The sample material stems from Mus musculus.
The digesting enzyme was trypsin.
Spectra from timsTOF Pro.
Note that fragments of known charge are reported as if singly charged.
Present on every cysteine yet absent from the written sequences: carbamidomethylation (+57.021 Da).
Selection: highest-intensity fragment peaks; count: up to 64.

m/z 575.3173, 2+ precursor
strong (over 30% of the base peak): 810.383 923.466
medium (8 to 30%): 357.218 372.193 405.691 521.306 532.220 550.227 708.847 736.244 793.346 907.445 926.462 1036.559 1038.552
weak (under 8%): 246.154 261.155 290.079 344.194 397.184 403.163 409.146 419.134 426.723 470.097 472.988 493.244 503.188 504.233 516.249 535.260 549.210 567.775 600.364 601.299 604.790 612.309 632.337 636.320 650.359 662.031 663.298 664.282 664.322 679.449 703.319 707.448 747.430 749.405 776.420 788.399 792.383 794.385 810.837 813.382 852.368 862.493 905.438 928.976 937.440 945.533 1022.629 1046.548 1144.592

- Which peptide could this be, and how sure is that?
  - IILCEFINK (99%)

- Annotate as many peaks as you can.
  261.155 y2, 521.306 y4, 650.359 y5, 810.383 y6, 405.691 y6²⁺, 923.466 y7, 1036.559 y8, 357.218 y3-NH3, 632.337 y5-H2O, 792.383 y6-H2O, 793.346 y6-NH3, 397.184 y6-NH3²⁺, 905.438 y7-H2O, 290.079 internal CE, 403.163 internal LCE, 516.249 internal ILCE

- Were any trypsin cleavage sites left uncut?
  None present.